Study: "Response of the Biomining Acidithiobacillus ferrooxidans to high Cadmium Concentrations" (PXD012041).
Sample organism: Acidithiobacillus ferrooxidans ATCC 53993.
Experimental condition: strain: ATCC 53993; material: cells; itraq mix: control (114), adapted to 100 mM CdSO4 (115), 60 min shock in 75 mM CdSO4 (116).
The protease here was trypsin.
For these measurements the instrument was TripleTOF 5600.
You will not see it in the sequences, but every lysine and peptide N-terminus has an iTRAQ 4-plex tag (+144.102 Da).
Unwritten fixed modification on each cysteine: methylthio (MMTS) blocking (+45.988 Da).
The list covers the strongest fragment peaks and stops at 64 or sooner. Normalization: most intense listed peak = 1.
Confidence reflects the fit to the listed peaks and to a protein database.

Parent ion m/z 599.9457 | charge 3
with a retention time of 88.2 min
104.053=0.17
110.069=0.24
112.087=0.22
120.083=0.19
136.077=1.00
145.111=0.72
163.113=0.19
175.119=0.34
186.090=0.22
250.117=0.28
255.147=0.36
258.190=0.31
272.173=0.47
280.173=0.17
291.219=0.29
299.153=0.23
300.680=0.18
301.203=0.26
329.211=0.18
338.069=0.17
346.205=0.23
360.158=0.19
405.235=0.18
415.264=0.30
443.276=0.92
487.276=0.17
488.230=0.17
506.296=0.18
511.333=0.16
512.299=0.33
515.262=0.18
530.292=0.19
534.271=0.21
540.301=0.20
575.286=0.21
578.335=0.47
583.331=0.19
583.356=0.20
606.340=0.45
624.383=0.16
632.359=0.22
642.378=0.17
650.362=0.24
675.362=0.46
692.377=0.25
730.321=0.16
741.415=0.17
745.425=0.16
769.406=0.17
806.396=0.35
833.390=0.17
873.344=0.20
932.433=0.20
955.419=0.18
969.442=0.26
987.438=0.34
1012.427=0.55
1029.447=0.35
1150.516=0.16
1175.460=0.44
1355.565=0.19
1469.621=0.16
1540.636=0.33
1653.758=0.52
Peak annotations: 175.12 (y1); 272.17 (y2); 692.38 (y5); 1029.45 (y8); 1355.57 (y10); 1469.62 (y11); 1540.64 (y12); 258.19 (b1); 443.28 (b3); 606.34 (b4); 769.41 (b5); 255.15 (y2-NH3); 512.30 (y4-NH3); 675.36 (y5-NH3); 806.40 (y6-NH3); 1012.43 (y8-NH3); 1175.46 (y9-NH3); 338.07 (int. GCM); 104.05 (M immonium); 112.09 (R-NH3 immonium); 136.08 (Y immonium); 145.11 (whole tag)
Proposed sequence: IANYYGCMYTRPR
Estimated probability: 0.99
Mods: only the fixed ones | Molecular formula: C76[13C]3H120N21[15N]O20S3 | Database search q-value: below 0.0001 | Residues the ladder does not order: G6-M8, Y9-R11